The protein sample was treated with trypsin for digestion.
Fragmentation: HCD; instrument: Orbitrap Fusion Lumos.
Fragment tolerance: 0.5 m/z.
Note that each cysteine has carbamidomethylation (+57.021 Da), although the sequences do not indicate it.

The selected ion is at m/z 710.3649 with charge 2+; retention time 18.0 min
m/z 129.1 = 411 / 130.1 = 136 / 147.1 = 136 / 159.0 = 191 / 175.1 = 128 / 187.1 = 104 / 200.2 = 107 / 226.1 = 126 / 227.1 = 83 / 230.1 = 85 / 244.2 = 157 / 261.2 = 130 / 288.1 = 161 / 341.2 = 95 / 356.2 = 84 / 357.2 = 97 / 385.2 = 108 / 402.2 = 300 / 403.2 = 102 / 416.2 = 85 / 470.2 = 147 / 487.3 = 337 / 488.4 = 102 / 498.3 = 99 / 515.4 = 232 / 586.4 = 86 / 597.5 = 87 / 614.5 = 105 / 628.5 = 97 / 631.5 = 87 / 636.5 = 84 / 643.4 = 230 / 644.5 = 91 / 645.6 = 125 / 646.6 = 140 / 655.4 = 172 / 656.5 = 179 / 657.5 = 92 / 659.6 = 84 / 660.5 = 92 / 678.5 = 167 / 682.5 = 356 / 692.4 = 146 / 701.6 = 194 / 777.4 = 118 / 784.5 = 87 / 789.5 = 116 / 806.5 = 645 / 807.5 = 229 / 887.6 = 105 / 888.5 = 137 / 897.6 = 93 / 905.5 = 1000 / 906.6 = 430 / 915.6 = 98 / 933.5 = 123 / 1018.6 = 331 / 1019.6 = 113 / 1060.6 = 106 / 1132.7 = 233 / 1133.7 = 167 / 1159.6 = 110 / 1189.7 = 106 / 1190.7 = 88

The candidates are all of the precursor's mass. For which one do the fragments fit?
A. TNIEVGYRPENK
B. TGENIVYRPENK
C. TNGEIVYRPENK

Choice B (TGENIVYRPENK). Matched b and y fragment ions: 12 for A, 19 for B and 15 for C.

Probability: 99%
Annotation:
- y7, 905.5
- y6, 806.5
- y7 isotope, 906.6
- y1-H2O, 129.1
- y4, 487.3
- y8, 1018.6
- b4, 402.2
- y9, 1132.7
- b5, 515.4
- y5, 643.4
- y6 isotope, 807.5
- precursor-H2O 2+, 701.6
- b2, 159.0
- y9 isotope, 1133.7
- b3, 288.1
- y2-NH3, 244.2
- y4-NH3, 470.2
- y7-NH3, 888.5
- y1, 147.1
- y2, 261.2
- b8, 933.5
- b7, 777.4
- y6-NH3, 789.5
- y8 isotope, 1019.6
- b10, 1159.6
- b4-NH3, 385.2
- y7-H2O, 887.6
- b6, 614.5
- b4 isotope, 403.2
- y4 isotope, 488.4
- b5-NH3, 498.3
- b8-H2O, 915.6
- y5 isotope, 644.5
- y10 2+, 631.5